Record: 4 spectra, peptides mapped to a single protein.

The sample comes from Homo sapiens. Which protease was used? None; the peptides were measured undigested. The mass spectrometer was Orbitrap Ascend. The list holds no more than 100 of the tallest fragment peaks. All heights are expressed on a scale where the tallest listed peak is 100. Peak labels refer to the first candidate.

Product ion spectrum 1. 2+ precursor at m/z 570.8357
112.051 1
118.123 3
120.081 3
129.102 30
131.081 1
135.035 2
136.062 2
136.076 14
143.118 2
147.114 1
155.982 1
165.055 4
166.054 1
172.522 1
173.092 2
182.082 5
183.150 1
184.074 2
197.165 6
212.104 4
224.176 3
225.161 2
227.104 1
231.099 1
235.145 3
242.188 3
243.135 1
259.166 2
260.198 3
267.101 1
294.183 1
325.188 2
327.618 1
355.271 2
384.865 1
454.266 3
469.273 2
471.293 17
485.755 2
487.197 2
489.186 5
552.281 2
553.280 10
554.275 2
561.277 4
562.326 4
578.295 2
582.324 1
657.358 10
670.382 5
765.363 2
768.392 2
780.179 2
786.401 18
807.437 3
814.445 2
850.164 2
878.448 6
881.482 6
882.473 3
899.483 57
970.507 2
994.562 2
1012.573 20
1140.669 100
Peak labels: 129.102: y1-H2O | 147.114: y1 | 224.176: b2-H2O | 225.161: b2-NH3 | 242.188: b2 | 260.198: y2 | 325.188: int PNL | 355.271: b3 | 454.266: y4-NH3 | 471.293: y4 | 562.326: p-NH3 2+ | 582.324: y5-H2O | 657.358: y6 | 670.382: b6 | 768.392: y7-H2O | 786.401: y7 | 881.482: b8 | 882.473: y8-NH3 | 899.483: y8 | 994.562: b9 | 1012.573: y9 | 1140.669: p
Suggested sequence: KIIEGEPNLK, near certain

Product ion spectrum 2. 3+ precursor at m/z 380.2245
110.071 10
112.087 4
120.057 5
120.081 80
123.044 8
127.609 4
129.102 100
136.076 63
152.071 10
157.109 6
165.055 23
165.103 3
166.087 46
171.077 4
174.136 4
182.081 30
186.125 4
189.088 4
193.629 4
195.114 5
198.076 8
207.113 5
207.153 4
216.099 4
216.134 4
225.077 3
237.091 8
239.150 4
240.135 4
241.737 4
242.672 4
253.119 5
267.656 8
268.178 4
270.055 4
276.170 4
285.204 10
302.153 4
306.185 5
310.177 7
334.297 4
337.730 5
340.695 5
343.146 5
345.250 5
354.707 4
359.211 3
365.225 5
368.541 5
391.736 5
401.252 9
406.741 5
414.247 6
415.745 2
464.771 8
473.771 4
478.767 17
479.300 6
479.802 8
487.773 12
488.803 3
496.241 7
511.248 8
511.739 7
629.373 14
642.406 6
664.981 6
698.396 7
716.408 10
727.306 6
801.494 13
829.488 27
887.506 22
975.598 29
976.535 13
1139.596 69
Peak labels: 112.087: imm R-NH3 | 136.076: imm Y | 182.081: y1 | 268.178: b2-NH3 | 285.204: b2 | 306.185: b5-H2O 2+ | 310.177: y2 | 406.741: b7-NH3 2+ | 414.247: b3 | 479.300: b8 2+ | 629.373: b5 | 698.396: b6-H2O | 716.408: b6 | 801.494: a7 | 829.488: b7
Suggested sequence: RKESKSIKY, near certain

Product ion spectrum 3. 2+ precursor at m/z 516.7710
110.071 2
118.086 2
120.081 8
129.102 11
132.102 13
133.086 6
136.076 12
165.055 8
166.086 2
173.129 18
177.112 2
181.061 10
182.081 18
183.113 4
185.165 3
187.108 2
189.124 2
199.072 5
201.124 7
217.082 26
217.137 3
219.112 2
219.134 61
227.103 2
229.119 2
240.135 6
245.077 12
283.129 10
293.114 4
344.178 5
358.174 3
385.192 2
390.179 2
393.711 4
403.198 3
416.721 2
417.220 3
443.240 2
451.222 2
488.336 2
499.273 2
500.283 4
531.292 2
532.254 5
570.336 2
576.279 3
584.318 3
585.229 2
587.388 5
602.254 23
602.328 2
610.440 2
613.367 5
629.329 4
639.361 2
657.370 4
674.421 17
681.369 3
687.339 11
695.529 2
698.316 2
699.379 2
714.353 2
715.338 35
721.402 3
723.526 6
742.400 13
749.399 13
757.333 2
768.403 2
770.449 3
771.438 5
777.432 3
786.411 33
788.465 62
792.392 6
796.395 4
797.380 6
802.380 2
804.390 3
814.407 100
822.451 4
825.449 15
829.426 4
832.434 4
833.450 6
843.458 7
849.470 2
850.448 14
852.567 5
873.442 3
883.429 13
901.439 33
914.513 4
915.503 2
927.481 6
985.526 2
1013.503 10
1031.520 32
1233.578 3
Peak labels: 132.102: y1 | 187.108: int VS | 201.124: y2-H2O | 217.082: a2 | 219.134: y2 | 245.077: b2 | 293.114: b5-NH3 2+ | 358.174: b6 2+ | 451.222: b8 2+ | 585.229: b5-NH3 | 587.388: y5 | 602.254: b5 | 674.421: y6 | 687.339: a6 | 698.316: b6-NH3 | 715.338: b6 | 770.449: y7-H2O | 771.438: y7-NH3 | 786.411: a7 | 788.465: y7 | 796.395: b7-H2O | 797.380: b7-NH3 | 814.407: b7 | 873.442: a8 | 883.429: b8-H2O | 901.439: b8
Suggested sequence: DENSRLVSL, near certain

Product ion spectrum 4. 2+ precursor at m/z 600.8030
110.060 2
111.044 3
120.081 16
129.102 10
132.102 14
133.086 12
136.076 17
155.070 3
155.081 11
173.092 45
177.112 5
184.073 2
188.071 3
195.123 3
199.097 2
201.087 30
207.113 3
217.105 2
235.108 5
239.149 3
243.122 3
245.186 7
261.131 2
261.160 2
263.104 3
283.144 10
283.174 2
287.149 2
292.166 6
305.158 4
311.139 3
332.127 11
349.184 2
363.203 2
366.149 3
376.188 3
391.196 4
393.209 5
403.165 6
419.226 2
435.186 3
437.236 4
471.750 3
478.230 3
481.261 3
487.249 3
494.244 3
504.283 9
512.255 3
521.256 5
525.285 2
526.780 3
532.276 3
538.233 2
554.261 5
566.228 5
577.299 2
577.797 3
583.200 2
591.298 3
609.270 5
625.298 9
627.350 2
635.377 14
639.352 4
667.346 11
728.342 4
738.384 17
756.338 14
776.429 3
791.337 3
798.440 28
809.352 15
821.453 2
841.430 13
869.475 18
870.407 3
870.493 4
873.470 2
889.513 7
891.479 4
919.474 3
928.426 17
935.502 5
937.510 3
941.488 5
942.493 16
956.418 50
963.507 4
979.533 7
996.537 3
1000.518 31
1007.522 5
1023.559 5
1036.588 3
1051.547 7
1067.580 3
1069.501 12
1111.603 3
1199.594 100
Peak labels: 120.081: imm F | 132.102: y1 | 136.076: imm Y | 173.092: a2 | 201.087: b2 | 245.186: y2 | 332.127: b3 | 363.203: int AYK | 366.149: int MAY | 376.188: int DFL | 391.196: int KDF | 403.165: b4 | 478.230: int AYKD | 494.244: int MAYK | 504.283: int KDFL | 538.233: a5 | 554.261: int YKDF | 566.228: b5 | 635.377: y5 | 791.337: b7-H2O | 798.440: y6 | 809.352: b7 | 869.475: y7 | 928.426: a8 | 956.418: b8 | 1000.518: y8 | 1069.501: b9
Suggested sequence: AEMAYKDFLL, near certain

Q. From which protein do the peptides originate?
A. Polymeric immunoglobulin receptor (PIGR, P01833).

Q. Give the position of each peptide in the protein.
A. RKESKSIKY (375-383), KIIEGEPNLK (456-465), DENSRLVSL (521-529), AEMAYKDFLL (739-748).

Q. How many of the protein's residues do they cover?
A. In residues: 38 of 764, or 5%.